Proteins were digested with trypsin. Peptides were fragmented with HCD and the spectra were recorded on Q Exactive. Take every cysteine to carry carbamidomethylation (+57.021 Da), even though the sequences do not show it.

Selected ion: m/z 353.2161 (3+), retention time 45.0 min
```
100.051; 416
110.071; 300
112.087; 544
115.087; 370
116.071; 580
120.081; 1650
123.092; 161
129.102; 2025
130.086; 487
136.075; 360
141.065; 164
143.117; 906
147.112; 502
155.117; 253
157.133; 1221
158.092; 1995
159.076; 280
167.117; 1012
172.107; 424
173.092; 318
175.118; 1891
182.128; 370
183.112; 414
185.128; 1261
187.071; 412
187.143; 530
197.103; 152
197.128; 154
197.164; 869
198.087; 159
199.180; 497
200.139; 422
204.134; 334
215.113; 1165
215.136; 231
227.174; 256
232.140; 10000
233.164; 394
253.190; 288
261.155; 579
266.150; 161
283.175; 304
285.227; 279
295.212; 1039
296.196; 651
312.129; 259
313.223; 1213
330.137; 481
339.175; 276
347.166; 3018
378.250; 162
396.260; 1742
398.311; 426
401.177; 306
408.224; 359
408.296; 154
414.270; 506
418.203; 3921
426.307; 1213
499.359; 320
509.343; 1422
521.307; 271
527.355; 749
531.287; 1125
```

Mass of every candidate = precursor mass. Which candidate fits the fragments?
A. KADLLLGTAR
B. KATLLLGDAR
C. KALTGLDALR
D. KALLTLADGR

Candidate D, KALLTLADGR.

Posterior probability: 99%
Peak assignments: 175.118 y1+, 232.140 y2+, 347.166 y3+, 418.203 y4+, 531.287 y5+, 266.150 y5++, 200.139 b2+, 313.223 b3+, 426.307 b4+, 527.355 b5+, 158.092 y1-NH3+, 215.113 y2-NH3+, 330.137 y3-NH3+, 401.177 y4-NH3+, 182.128 b2-H2O+, 183.112 b2-NH3+, 295.212 b3-H2O+, 296.196 b3-NH3+, 408.296 b4-H2O+, 509.343 b5-H2O+, 285.227 a3+, 398.311 a4+, 499.359 a5+, 157.133 int(AL-CO), 159.076 int(AD-CO), 185.128 int(AL), 187.071 int(AD), 199.180 int(LL-CO), 227.174 int(LL), 112.087 imm R-NH3